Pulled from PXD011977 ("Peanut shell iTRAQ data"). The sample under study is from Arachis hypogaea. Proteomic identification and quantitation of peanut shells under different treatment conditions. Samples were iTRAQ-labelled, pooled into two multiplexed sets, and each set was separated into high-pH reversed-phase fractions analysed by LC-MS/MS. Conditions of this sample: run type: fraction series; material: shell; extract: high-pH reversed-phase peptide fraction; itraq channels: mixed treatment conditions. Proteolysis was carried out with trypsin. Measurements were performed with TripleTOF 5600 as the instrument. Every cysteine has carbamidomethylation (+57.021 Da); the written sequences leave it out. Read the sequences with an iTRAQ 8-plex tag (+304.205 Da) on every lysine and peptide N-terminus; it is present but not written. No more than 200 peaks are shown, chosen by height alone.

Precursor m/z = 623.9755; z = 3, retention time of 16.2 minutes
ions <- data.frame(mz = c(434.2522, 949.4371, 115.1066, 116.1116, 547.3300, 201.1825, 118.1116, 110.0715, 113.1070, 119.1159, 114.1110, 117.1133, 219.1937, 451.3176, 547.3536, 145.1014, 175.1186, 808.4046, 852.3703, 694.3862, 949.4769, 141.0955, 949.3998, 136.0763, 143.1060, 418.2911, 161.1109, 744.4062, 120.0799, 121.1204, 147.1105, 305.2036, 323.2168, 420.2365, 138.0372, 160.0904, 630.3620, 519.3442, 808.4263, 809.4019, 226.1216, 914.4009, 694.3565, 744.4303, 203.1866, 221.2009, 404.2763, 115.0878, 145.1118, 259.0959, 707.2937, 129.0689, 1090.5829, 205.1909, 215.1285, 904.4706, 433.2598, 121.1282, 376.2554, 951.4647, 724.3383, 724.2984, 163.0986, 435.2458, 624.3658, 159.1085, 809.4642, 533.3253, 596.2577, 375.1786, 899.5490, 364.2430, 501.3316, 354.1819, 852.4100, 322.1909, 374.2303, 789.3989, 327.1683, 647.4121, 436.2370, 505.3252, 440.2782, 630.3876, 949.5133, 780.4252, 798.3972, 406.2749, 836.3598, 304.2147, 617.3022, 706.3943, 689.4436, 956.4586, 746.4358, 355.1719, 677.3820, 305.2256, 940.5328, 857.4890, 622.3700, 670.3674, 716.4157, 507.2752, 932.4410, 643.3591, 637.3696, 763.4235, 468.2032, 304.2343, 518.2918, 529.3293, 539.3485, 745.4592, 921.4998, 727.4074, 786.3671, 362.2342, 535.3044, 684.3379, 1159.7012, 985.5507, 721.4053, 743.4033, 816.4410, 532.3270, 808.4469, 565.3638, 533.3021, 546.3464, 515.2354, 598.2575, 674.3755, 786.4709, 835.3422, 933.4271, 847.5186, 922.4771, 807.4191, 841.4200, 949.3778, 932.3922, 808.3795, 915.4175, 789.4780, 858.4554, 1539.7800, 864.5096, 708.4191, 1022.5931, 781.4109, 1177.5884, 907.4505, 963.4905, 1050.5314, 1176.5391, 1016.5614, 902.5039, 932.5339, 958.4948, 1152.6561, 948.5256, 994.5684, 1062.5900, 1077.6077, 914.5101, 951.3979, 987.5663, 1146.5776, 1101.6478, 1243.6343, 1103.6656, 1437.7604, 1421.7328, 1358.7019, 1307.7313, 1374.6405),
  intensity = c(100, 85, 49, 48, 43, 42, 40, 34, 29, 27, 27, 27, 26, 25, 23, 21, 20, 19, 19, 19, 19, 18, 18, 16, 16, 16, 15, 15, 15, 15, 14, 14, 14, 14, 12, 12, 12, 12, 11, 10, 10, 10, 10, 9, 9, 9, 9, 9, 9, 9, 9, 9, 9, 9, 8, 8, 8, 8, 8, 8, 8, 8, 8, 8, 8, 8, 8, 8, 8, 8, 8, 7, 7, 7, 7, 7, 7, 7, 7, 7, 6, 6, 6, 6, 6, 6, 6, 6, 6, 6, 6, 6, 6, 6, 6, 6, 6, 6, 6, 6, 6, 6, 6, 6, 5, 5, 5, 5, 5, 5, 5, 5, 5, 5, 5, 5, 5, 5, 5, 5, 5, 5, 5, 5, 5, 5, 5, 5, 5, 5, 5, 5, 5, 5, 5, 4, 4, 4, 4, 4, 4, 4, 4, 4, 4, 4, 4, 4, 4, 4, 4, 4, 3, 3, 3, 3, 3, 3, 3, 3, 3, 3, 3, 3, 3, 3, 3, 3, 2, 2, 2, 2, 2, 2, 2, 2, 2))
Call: ELM(ox)NLPQQCNFR [0.99]
Molecular formula: C72[13C]7H128N23[15N]O24S2; Calculated mass: 1868.9180 Da; Backbone bonds with an ion: 10 of 11; Measured neutral mass: 1868.905 Da; Residues whose order the peaks leave open: none
Fragment matches:
434.2522: b1
949.4371: y7
115.1066: reporter ion
116.1116: reporter ion
547.3300: b2
118.1116: reporter ion
113.1070: reporter ion
119.1159: reporter ion
114.1110: reporter ion
117.1133: reporter ion
175.1186: y1
852.3703: y6
694.3862: b3
121.1204: reporter ion
519.3442: a2
808.4263: b4
707.2937: y5-NH3
904.4706: b5-NH3
596.2577: y4
322.1909: y2
436.2370: y3
780.4252: a4
529.3293: b2-H2O
921.4998: b5
835.3422: y6-NH3
932.3922: y7-NH3
1176.5391: y9